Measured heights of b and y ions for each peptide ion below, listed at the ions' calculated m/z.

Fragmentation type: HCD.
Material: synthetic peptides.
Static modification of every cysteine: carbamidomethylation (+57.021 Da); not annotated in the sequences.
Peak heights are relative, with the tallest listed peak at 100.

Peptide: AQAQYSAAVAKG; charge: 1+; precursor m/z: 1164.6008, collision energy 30
"200.103","81" = b2
"271.140","52" = b3
"275.171","36" = y3
"399.199","72" = b4
"445.277","52" = y5
"516.314","49" = y6
"562.262","46" = b5
"603.346","47" = y7
"649.294","43" = b6
"720.331","55" = b7
"791.368","100" = b8
"890.437","77" = b9

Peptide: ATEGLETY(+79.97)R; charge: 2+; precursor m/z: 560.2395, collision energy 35
"173.092","22" = b2
"175.119","22" = y1
"359.156","4" = b4
"418.149","22" = y2
"519.196","58" = y3
"648.239","39" = y4
"761.323","26" = y5
"818.344","100" = y6
"947.387","20" = y7
"1048.435","1" = y8

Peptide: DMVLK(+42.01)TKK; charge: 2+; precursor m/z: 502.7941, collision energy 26
"147.113","16" = y1
"247.075","82" = b2
"275.208","5" = y2
"330.226","3" = y5²⁺
"346.143","31" = b3
"376.255","13" = y3
"379.760","45" = y6²⁺
"445.281","36" = y7²⁺
"459.227","5" = b4
"546.361","34" = y4
"629.333","6" = b5
"659.445","100" = y5
"730.380","4" = b6
"758.513","83" = y6

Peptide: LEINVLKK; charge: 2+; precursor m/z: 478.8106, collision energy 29
"147.113","23" = y1
"243.134","96" = b2
"275.208","1" = y2
"356.218","25" = b3
"357.747","4" = y6²⁺
"487.360","1" = y4
"601.403","80" = y5
"714.487","100" = y6
"810.508","3" = b7
"843.530","25" = y7

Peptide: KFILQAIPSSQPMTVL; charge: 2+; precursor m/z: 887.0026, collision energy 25
"231.170","5" = y2
"332.218","6" = y3
"389.255","4" = b3
"502.339","6" = b4
"560.311","44" = y5
"607.351","5" = b11²⁺
"630.397","7" = b5
"655.877","7" = b12²⁺
"688.370","2" = y6
"701.434","17" = b6
"721.397","5" = b13²⁺
"771.921","18" = b14²⁺
"814.519","100" = b7
"821.455","13" = b15²⁺
"911.571","2" = b8
"959.487","52" = y9
"998.603","2" = b9
"1072.571","5" = y10
"1085.635","4" = b10
"1143.608","2" = y11
"1213.694","41" = b11
"1441.787","3" = b13

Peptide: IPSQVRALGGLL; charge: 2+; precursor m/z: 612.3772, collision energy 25
"211.144","5" = b2
"490.288","19" = b10²⁺
"546.830","43" = b11²⁺
"555.835","100" = y11²⁺
"699.451","5" = y7
"865.525","5" = b8
"979.568","10" = b10
"1013.610","19" = y10
"1110.663","10" = y11

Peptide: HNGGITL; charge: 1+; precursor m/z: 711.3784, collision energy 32
"233.150","8" = y2
"252.109","100" = b2
"309.131","8" = b3
"366.152","34" = b4
"479.236","59" = b5
"574.320","2" = y6
"580.284","13" = b6